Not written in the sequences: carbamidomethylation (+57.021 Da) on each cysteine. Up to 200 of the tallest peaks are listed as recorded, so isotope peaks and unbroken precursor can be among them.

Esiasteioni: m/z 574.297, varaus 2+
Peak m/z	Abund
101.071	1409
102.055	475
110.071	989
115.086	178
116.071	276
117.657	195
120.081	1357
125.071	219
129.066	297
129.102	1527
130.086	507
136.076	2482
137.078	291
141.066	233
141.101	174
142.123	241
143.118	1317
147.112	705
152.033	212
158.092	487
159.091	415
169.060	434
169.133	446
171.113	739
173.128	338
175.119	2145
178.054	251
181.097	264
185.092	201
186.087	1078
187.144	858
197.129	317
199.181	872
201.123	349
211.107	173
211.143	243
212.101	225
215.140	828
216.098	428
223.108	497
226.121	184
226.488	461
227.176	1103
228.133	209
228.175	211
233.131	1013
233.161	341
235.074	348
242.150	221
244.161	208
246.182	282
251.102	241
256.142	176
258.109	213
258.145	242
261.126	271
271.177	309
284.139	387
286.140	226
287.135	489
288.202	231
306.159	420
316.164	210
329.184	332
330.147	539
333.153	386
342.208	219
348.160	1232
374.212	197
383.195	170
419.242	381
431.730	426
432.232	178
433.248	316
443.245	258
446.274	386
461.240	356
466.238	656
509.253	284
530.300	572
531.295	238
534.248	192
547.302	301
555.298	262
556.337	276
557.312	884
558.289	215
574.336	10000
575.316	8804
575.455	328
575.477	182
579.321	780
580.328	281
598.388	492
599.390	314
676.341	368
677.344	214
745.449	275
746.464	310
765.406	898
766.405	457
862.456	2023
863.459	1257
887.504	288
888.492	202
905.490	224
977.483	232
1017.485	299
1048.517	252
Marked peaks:
y1	175.119
y3	466.238
y4	579.321
y5	765.406
y6	862.456
y6^2+	431.730
y7	977.483
y8	1048.517
b2	171.113
b3	286.140
b4	383.195
y1-NH3	158.092
a2	143.118
a3	258.145
imm. Q	101.071
imm. Y	136.076
imm. W	159.091
imm. Y iso1	137.078
y6^2+ iso1	432.232
y4 iso1	580.328
y5 iso1	766.405
y6 iso1	863.459
Peptide matches:
- VADPWIYQR: confident, 99%
Modified residues: none; Share of listed intensity explained: 25%; Measured neutral mass: 1146.579 Da

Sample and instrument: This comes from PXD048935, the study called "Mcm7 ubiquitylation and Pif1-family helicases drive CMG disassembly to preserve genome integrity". Species sampled: Saccharomyces cerevisiae. Experimental condition: strain: W303 background; material: cell extract immunoprecipitate; time: mid S-phase; extract: IgG immunoprecipitation, gel lane cut into 40 slices. The digesting enzyme was trypsin. For these measurements the instrument was Orbitrap Exploris 480.